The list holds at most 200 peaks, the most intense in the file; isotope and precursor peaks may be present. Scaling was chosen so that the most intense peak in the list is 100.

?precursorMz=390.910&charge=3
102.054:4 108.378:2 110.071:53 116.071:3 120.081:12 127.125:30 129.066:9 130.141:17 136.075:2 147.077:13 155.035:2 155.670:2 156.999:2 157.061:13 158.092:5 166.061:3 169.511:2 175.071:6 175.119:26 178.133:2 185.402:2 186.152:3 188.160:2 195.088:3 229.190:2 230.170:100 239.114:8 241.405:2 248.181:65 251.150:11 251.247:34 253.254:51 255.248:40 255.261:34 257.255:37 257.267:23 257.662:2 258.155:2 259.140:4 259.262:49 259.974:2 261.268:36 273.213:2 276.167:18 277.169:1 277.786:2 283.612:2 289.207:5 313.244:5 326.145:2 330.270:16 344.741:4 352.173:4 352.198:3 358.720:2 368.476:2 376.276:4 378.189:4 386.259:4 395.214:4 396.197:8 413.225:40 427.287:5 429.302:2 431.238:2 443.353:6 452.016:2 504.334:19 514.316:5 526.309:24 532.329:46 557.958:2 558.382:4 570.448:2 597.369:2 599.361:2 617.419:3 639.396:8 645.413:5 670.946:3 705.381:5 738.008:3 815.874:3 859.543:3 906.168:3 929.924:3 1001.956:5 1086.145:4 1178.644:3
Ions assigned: 175.12 is y1, 276.17 is y2, 413.23 is y3, 526.31 is y4, 639.40 is y5, 175.07 is b2, 532.33 is b3, 645.41 is b4, 158.09 is y1-NH3, 258.16 is y2-H2O, 259.14 is y2-NH3, 395.21 is y3-H2O, 396.20 is y3-NH3, 157.06 is b2-H2O, 514.32 is b3-H2O, 257.66 is b3-H2O^2, 147.08 is a2, 504.33 is a3, 617.42 is a4, 352.20 is int. LHT, 558.38 is int. SK[+229.1629]I, 110.07 is immonium H, 230.17 is intact tag, 127.13 is tag reporter, 130.14 is tag reporter, 277.17 is y2 13C
Suggested sequence: SSK[+229.1629]ILHTR
Match probability: 99%
Could also be: none close
Modified residues: a TMT 6/10/11-plex tag on K3
Molecular formula: C48[13C]4H92N15[15N]O14
Monoisotopic mass: 1169.7083 Da
Neutral mass: 1169.708 Da

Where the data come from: Sample source (organism): Mytilus galloprovincialis. Experimental condition: material: oocytes; multiplexed conditions: seawater control, DMSO 1.5 M, ethylene glycol 1.5 M, each cryoprotectant with flash freezing or monitored slow freezing; fraction: 8. Proteins were cut into peptides with trypsin. Recorded on LTQ Orbitrap Elite.